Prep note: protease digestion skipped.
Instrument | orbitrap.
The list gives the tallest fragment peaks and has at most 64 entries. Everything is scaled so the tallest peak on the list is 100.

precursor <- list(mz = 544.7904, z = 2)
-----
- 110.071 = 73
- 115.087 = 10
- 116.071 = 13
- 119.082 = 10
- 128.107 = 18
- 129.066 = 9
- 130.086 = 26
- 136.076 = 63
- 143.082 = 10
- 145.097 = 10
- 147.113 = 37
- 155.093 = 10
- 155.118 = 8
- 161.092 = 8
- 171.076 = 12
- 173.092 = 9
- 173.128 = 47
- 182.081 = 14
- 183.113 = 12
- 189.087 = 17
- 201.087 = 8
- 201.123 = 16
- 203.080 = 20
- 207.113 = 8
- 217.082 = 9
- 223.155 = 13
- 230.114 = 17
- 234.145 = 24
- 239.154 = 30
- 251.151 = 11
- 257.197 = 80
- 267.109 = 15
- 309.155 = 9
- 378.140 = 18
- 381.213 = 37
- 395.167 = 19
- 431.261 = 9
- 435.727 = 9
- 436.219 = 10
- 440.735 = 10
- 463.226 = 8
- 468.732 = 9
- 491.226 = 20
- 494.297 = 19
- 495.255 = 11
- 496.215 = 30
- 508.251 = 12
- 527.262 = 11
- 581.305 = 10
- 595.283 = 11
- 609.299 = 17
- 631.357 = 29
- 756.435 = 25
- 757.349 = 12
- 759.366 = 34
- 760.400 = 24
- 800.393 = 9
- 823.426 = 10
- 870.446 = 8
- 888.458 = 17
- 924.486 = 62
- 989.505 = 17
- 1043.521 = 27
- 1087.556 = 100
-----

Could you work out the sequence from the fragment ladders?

The precursor has m/z 544.7904 and charge 2+, which gives a neutral mass of 1087.566 Da.

y ladder, starting at 19.018 for water plus a proton, read from the C-terminus:
y1 147.113: +128.095 = K
y2 234.145: +87.032 = S
y3 381.213: +147.068 = F
y4 494.297: +113.084 = L/I
y5 631.357: +137.060 = H
y6 760.400: +129.043 = E
y7 888.458: +128.058 = Q
y8 989.505: +101.047 = T
Difference between MH+ and the last y ion: 99.07 = V

b series, read from the N-terminus, starting from a proton (1.007):
b2 201.123: +200.116 = a gap consistent with L/I + S, or T + V
b? 595.283: +394.160 = residues not identified by this step

This spectrum was matched to VTQEHIFSK, which has a computed mass of 1087.566 Da. The steps do not tell L from I, so the letters chosen there are not shown by the ladders.

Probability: 99%
Assignments: 110.071 is imm(H), 130.086 is y1-NH3, 147.113 is y1, 173.128 is a2, 183.113 is b2-H2O, 201.123 is b2, 234.145 is y2, 381.213 is y3, 395.167 is internal QEH, 435.727 is y7-H2O^2, 436.219 is y7-NH3^2, 463.226 is b8-NH3^2, 494.297 is y4, 495.255 is y8^2, 496.215 is internal TQEH, 508.251 is internal QEHI, 527.262 is internal EHIF, 595.283 is b5, 631.357 is y5, 760.400 is y6, 870.446 is y7-H2O, 888.458 is y7, 989.505 is y8